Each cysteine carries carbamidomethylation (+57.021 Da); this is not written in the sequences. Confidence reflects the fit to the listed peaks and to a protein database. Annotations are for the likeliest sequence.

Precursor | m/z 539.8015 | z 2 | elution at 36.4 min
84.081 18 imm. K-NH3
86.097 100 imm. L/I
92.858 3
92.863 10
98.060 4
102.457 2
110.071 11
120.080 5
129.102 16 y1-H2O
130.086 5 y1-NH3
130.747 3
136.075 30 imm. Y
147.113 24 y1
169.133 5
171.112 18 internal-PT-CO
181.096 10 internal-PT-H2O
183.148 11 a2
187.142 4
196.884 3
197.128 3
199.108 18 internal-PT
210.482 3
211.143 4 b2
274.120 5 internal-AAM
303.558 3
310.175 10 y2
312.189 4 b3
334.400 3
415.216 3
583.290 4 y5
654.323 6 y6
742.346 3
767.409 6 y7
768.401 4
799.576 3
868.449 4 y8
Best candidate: IPTLAAMAYK (very high, 99%)
PTMs: none; Elemental formula: C50H83N11O13S; Calculated mass: 1077.5893 Da; Share of listed intensity explained: 80%; Bond coverage: 6 of 9; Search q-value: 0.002; Observed mass: 1077.588 Da

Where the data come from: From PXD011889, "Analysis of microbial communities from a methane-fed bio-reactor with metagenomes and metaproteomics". Sample conditions: organism: bioreactor microbial community (Methylocystis, Pseudoxanthomonas, Meiothermus); treatment: methane with selenate as electron acceptor. Digestion was done with trypsin. Fragmentation by HCD; spectra measured on Q Exactive Plus.